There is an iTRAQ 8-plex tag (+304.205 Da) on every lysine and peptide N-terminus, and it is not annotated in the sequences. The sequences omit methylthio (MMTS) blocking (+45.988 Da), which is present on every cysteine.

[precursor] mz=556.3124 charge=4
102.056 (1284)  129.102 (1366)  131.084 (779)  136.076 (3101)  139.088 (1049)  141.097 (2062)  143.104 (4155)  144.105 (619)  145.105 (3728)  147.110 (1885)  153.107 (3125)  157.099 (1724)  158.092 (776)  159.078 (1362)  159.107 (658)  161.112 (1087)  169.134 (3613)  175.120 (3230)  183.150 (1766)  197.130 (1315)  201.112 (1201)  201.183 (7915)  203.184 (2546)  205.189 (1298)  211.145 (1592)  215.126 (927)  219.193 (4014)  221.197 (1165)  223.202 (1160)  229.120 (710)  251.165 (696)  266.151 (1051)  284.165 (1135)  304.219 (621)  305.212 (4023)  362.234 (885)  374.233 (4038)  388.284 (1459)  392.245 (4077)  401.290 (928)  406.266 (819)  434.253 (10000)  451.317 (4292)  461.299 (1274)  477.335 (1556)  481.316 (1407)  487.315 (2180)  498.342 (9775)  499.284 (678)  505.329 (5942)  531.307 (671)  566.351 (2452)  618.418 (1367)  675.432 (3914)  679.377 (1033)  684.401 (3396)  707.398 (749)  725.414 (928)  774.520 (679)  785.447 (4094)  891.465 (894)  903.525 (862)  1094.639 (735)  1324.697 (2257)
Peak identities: y1 (175.120), y3 (401.290), y4 (498.342), y6 (684.401), y7 (785.447), b1 (434.253), b2 (531.307), b4 (1094.639), b6 (1324.697), y1-NH3 (158.092), y4-NH3 (481.316), internal MKD (679.377), E immonium (102.056), whole tag (305.212)
Sequence: EPMKDDITGEPLIR (high)
PTMs: only the fixed ones
Formula: C83[13C]14H164N24[15N]2O30S
Theoretical neutral mass: 2221.2238 Da
Precursor mass error: -1.5 ppm
Intensity explained: 31%
Backbone bonds with an ion: 9 of 13
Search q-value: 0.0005
Observed mass: 2221.220 Da

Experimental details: Sample: Homo sapiens. Recorded for this sample: strain: Calu-3; material: cells. The enzyme used for digestion was trypsin. MS used: TripleTOF 5600.